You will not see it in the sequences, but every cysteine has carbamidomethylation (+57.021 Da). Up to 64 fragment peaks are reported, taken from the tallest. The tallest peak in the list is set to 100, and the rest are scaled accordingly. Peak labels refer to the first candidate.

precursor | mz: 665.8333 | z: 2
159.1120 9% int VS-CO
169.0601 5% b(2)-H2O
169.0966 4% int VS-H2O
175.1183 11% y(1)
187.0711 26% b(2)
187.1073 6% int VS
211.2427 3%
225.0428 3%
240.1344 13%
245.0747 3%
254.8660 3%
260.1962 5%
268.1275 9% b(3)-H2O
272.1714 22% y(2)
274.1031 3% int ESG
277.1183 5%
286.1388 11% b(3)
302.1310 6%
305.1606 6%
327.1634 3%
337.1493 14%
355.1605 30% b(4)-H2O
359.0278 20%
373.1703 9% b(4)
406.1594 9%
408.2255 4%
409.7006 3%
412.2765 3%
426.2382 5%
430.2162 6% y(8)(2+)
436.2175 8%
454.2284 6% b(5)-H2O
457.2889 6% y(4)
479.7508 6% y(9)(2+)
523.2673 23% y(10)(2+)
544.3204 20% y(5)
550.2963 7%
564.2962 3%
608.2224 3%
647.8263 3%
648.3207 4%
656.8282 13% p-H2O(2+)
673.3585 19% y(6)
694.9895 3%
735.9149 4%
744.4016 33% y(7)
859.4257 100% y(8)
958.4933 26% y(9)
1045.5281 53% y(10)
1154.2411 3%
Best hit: EGVSVDAESGKPR (near certain, 99%)
Calculated monoisotopic mass: 1329.6525 Da | Cleavages seen: 10 of 12 | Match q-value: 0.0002 | Source protein: Pyruvate carboxylase c-terminal domain (pycA, O67484) | Organism: Aquifex aeolicus | Cleavage: one end was not made by the enzyme | Residues whose order the peaks leave open: E1-G2, G10-K11

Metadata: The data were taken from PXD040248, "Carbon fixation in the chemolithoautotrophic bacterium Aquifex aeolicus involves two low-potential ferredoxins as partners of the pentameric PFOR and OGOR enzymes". Material from Aquifex aeolicus was analysed. The sample: strain: VF5; material: cells; medium: SME mineral medium with thiosulfate under H2/CO2; time: late exponential phase; extract: total protein extract (5% SDS), S-Trap digestion. Protease used: trypsin. Data were collected with HCD fragmentation on Q Exactive.